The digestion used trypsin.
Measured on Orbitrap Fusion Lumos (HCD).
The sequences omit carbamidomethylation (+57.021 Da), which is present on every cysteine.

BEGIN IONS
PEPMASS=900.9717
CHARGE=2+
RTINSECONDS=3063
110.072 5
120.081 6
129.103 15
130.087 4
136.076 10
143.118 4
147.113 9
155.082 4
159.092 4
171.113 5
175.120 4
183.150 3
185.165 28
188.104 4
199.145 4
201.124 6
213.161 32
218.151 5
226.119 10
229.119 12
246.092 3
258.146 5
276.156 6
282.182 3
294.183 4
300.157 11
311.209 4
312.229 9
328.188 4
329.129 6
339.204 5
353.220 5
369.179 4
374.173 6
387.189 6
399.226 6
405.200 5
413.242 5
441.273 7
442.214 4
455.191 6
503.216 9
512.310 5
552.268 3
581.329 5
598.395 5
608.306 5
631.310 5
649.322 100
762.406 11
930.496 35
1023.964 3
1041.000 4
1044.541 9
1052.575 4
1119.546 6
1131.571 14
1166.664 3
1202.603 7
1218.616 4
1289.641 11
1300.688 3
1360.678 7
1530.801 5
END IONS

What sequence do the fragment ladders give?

At charge 2+, a precursor m/z of 900.9717 gives a neutral mass of 1799.929 Da.

y fragments, read from the C-terminus, starting with one water and one proton (19.018):
y1 147.113: +128.095 = K
y2 276.156: +129.043 = E
y3 405.200: +129.044 = E
y4 552.268: +147.068 = F
y5 649.322: +97.054 = P
y6 762.406: +113.084 = L/I
y8 930.496: +168.090 = possibly A + P
y9 1044.541: +114.045 = N
y10 1131.571: +87.030 = S
y11 1202.603: +71.032 = A
y12 1289.641: +87.038 = S
y13 1360.678: +71.037 = A
Final y -> MH+: 440.26 = an unassigned stretch

b ions, from the N-terminus, starting at a proton (1.007):
b2 213.161: +212.154 = possibly L/I + V
b3 312.229: +99.068 = V
b4 441.273: +129.044 = E
b5 512.310: +71.037 = A

What the steps support is [212.154]VEASASN[168.090]LPFEEK; they leave the rest open. Mass does not tell L from I, so L stands for either.

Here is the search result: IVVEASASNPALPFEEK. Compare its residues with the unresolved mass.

- IV: calculated 212.152, observed 212.154
- PA: calculated 168.090, observed 168.090
Calculated mass 1799.931 Da; observed 1799.929 Da.

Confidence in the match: near certain
Assigned peaks: 120.081 (Imm-F) | 129.103 (y1-H2O) | 130.087 (y1-NH3) | 147.113 (y1) | 185.165 (a2) | 199.145 (VV internal) | 201.124 (VE-CO internal) | 213.161 (b2) | 229.119 (VE internal) | 258.146 (y2-H2O) | 276.156 (y2) | 282.182 (PAL internal) | 300.157 (VEA internal) | 312.229 (b3) | 328.188 (VVE internal) | 374.173 (PFE internal) | 387.189 (y3-H2O) | 399.226 (VVEA internal) | 405.200 (y3) | 441.273 (b4) | 503.216 (PFEE internal) | 512.310 (b5) | 552.268 (y4) | 581.329 (b6-H2O) | 631.310 (y5-H2O) | 649.322 (y5) | 762.406 (y6) | 930.496 (y8) | 1044.541 (y9) | 1131.571 (y10) | 1202.603 (y11) | 1289.641 (y12) | 1360.678 (y13)